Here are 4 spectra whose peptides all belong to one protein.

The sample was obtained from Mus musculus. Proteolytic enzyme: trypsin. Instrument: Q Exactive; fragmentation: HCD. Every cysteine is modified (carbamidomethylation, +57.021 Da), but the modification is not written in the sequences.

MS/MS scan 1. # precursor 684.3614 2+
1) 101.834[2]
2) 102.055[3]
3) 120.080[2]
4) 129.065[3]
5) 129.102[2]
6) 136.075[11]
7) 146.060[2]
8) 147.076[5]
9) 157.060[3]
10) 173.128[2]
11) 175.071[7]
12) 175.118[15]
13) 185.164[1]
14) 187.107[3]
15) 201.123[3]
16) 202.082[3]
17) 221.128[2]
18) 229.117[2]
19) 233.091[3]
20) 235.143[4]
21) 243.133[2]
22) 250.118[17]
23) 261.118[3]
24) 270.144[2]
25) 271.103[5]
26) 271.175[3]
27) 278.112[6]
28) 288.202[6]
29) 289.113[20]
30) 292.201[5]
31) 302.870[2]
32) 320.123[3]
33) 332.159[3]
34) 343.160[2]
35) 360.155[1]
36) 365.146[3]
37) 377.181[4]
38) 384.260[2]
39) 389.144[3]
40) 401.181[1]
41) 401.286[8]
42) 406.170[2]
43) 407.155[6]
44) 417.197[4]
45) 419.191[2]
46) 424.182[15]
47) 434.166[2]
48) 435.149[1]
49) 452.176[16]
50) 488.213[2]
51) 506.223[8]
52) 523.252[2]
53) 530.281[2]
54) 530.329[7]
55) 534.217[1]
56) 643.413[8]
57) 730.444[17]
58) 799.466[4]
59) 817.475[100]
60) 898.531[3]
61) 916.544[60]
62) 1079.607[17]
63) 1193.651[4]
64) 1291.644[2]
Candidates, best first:
* SSNYVSSLEILR, 0.99
Marked peaks:
mz,ion
817.475,y7+
916.544,y8+
289.113,b3+
1079.607,y9+
250.118,int NY-CO
730.444,y6+
452.176,b4+
175.118,y1+
424.182,a4+
136.075,imm. Y
401.286,y3+
643.413,y5+
175.071,b2+
530.329,y4+
278.112,int NY
288.202,y2+
271.103,b3-H2O+
147.076,a2+
417.197,int SSLE
377.181,int NYV
1193.651,y10+
799.466,y7-H2O+
102.055,imm. E
202.082,int SN
261.118,a3+
271.175,y2-NH3+
365.146,int SNY
898.531,y8-H2O+
187.107,int VS
201.123,int SL
157.060,b2-H2O+
434.166,b4-H2O+
173.128,int SL-CO
243.133,int LE
384.260,y3-NH3+
534.217,b5-NH3+
435.149,b4-NH3+

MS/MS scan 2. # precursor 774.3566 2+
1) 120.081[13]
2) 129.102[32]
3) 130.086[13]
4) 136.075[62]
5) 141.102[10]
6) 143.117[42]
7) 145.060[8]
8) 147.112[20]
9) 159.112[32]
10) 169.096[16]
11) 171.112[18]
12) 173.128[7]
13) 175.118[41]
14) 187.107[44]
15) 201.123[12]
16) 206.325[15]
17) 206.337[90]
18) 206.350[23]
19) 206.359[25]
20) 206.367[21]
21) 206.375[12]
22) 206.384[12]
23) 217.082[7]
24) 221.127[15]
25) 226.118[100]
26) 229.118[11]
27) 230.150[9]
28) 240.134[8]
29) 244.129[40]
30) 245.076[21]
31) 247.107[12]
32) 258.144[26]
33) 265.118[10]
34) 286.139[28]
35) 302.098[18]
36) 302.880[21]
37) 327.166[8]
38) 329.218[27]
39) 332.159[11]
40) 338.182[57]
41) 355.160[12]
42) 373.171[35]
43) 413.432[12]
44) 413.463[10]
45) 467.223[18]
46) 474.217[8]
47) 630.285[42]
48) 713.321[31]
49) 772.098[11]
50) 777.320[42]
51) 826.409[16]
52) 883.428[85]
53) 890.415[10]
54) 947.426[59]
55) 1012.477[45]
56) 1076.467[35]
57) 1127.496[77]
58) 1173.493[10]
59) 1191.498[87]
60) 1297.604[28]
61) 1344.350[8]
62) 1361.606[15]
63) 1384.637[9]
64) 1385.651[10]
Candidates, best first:
* VSGLDEGLM[Oxidation]YEYR, 0.99
Marked peaks:
mz,ion
226.118,b3-H2O+
1191.498,y9+
883.428,y7-CH4SO+
1127.496,y9-CH4SO+
136.075,imm. Y
947.426,y7+
338.182,y2+
1012.477,y8-CH4SO+
187.107,b2+
777.320,y5+
630.285,y4+
143.117,int GL-CO
175.118,y1+
244.129,b3+
1076.467,y8+
373.171,int SGLD
159.112,a2+
713.321,y5-CH4SO+
286.139,int GLD
1297.604,y11-CH4SO+
258.144,int SGL
245.076,int DE
171.112,int GL
467.223,y3+
302.098,int DEG
826.409,y6-CH4SO+
169.096,b2-H2O+
1361.606,y11+
201.123,int LD-CO
229.118,int LD
1385.651,y12-CH4SO+ isotope
1173.493,y9-H2O+
890.415,y6+
1384.637,y12-CH4SO+
474.217,y7++
240.134,int SGL-H2O
145.060,int SG
217.082,int DE-CO

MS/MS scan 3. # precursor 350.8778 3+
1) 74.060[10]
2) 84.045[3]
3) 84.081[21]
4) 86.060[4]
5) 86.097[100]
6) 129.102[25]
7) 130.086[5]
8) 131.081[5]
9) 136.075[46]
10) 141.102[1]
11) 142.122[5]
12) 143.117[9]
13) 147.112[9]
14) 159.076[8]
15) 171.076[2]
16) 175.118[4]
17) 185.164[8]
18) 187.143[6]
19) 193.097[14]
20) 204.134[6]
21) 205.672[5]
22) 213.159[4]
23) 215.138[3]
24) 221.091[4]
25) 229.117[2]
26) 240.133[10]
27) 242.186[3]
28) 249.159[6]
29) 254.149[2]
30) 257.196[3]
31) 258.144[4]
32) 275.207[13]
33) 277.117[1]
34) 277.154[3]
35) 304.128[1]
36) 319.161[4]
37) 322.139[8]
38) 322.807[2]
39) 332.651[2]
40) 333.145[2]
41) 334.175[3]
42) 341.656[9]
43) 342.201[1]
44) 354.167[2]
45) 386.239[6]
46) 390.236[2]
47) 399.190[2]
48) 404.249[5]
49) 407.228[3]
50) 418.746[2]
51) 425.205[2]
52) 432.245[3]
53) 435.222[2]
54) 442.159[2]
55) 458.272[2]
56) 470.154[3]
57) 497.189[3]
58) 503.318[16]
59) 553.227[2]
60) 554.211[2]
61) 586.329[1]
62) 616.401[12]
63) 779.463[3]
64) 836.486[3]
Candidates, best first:
* ITGYIVEKK, 0.99
Marked peaks:
mz,ion
86.097,imm. L/I
136.075,imm. Y
129.102,y1-H2O+
84.081,imm. K-NH3
503.318,y4+
193.097,int GY-CO
275.207,y2+
616.401,y5+
240.133,int EK-H2O
74.060,y1++
147.112,y1+
322.139,int TGY
185.164,int IV-CO
159.076,int TG
187.143,a2+
386.239,y3-H2O+
249.159,int YI-CO
131.081,int TG-CO
130.086,y1-NH3+
404.249,y3+
213.159,int IV
258.144,int EK
221.091,int GY
779.463,y6+
334.175,int GYI
277.154,int YI
836.486,y7+
84.045,imm. E-H2O
215.138,b2+
407.228,a4+
257.196,y2-H2O+
390.236,y6++
418.746,y7++
229.117,int VE
254.149,b3-H2O+
435.222,b4+
304.128,int TGY-H2O
342.201,int IVE

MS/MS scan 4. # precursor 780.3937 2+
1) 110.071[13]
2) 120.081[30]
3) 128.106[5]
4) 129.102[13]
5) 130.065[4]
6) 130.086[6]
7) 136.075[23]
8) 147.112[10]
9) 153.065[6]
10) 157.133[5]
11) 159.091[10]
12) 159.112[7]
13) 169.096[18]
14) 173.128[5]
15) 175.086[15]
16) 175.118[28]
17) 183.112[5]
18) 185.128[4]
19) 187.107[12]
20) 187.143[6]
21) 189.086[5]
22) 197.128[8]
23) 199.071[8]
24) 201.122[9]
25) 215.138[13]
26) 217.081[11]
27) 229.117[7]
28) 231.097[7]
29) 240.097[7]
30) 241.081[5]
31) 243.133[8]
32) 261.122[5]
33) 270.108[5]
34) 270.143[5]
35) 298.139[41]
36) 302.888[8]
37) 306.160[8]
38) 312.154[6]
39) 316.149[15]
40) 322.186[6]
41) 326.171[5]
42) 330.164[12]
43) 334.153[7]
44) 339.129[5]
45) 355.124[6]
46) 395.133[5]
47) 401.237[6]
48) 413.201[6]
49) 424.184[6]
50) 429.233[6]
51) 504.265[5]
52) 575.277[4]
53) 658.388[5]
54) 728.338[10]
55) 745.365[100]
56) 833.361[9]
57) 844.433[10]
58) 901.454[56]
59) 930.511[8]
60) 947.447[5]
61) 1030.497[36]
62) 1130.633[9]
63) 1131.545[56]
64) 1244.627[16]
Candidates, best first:
* VSELTEGVPYYFR, 0.90
Marked peaks:
mz,ion
745.365,y5+
1131.545,y9+
901.454,y7+
298.139,b3-H2O+
1030.497,y8+
120.081,imm. F
175.118,y1+
136.075,imm. Y
169.096,b2-H2O+
1244.627,y10+
316.149,b3+
215.138,int LT
330.164,int SEL
187.107,b2+
217.081,int SE
844.433,y6+
728.338,y5-NH3+
199.071,int SE-H2O
243.133,int EL
197.128,int VP
231.097,int TE
159.112,a2+
187.143,int LT-CO
429.233,b4+
322.186,y2+
312.154,int SEL-H2O
401.237,a4+
424.184,int PYY
261.122,int PY
189.086,int SE-CO

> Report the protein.
Titin (Ttn, A2ASS6).